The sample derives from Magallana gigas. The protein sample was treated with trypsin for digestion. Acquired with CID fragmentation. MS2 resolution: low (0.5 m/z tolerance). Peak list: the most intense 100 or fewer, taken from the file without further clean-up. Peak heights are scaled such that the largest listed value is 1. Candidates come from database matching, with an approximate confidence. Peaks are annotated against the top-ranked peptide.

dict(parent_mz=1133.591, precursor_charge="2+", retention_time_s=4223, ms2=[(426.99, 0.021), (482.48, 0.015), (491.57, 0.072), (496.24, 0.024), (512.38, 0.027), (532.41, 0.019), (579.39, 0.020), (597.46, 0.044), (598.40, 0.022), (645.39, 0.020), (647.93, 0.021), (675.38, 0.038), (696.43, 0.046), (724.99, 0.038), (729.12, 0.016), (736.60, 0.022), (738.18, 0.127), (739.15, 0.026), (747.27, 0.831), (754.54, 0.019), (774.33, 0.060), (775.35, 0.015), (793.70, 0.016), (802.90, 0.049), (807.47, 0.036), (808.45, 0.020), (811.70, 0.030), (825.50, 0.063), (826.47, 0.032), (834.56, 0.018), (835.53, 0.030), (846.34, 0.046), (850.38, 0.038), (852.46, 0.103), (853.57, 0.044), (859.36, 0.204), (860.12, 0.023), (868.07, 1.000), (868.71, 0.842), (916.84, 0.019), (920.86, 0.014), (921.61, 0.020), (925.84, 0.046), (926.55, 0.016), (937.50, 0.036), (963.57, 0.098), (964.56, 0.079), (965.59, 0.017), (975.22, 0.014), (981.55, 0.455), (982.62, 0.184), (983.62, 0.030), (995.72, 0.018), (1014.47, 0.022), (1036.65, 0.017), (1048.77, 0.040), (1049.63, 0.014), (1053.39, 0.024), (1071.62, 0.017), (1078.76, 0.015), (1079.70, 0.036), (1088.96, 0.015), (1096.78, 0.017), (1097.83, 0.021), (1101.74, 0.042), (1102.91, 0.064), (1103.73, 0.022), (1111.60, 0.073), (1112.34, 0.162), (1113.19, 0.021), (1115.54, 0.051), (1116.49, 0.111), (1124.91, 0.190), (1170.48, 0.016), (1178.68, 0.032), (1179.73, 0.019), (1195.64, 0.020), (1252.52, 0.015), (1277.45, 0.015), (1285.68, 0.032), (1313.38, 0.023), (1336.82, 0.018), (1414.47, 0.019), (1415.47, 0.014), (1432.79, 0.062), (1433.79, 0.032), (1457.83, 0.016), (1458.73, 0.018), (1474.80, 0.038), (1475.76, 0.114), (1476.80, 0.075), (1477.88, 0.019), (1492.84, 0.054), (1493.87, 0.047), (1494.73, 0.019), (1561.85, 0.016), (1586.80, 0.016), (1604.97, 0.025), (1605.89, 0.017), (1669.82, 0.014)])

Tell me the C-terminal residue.
That is arginine (R).

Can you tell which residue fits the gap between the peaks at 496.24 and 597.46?
A difference of 101.22 is observed; it matches threonine (T), residue mass 101.05.

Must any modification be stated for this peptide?
No, there is none to report.

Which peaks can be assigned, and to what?
496.24 is y4, 597.46 is y5 +T, 852.46 is y7 +VR, 981.55 is y8 +E, 647.93 is y11++ +VVD, 1492.84 is y13 +PT, 747.27 is y13++, 868.07 is y15++ +LE, 1048.77 is y18++ +FVD, 774.33 is b7, 1285.68 is b12, 963.57 is y8-H2O, 1178.68 is y10-NH3, 1474.80 is y13-H2O, 1475.76 is y13-NH3, 738.18 is y13-H2O++, 859.36 is y15-H2O++ or y15-NH3++, 1124.91 is parent-H2O++, 775.35 is b7 isotope, 982.62 is y8 isotope, 1179.73 is y10-NH3 isotope, 1476.80 is y13-NH3 isotope, 1493.87 is y13 isotope

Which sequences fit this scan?
AVFVDLEPTVVDEVRTGTYR
ID confidence: 0.99

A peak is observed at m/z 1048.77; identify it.
m/z 1048.77 represents y18++, namely the last 18 residues (FVDLEPTVVDEVRTGTYR), charge 2+.

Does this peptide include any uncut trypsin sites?
Total missed: 1 (after R15).